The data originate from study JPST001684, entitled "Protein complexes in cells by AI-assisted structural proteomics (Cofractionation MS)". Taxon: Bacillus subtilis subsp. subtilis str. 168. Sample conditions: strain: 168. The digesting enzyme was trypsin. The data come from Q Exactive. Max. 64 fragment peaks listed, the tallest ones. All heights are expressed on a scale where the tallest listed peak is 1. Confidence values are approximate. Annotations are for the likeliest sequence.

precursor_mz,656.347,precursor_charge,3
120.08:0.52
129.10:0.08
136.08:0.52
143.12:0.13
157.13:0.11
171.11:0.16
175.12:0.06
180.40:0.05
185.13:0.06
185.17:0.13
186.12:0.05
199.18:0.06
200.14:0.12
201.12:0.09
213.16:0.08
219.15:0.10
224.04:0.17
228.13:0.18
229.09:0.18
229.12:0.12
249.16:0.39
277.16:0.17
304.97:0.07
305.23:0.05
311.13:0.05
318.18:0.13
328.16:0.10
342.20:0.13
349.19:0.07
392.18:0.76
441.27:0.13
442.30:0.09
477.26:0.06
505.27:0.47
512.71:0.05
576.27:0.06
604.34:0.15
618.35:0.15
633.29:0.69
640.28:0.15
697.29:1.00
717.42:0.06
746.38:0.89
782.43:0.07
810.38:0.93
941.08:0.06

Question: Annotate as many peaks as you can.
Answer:
mz,ion
697.29,y7
810.38,y8
746.38,y8-64
392.18,b3
633.29,y7-64
136.08,imm. Y
505.27,b4
249.16,a2
229.09,int. NN
228.13,int. LN
277.16,b2
171.11,int. LG
618.35,b5
640.28,y6
143.12,int. LG-28
185.17,int. IV-28
342.20,int. DLI
200.14,int. LN-28
229.12,int. DL
201.12,int. DL-28
213.16,int. IV
349.19,y3
175.12,y1
576.27,y6-64
717.42,b6

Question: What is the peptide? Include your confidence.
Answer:
#1 IYDLIVLNNVLGGSM(ox)SSR 99%

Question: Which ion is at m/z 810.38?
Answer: At m/z 810.38: y8, corresponding to the last 8 residues (LGGSMSSR), charge 1+.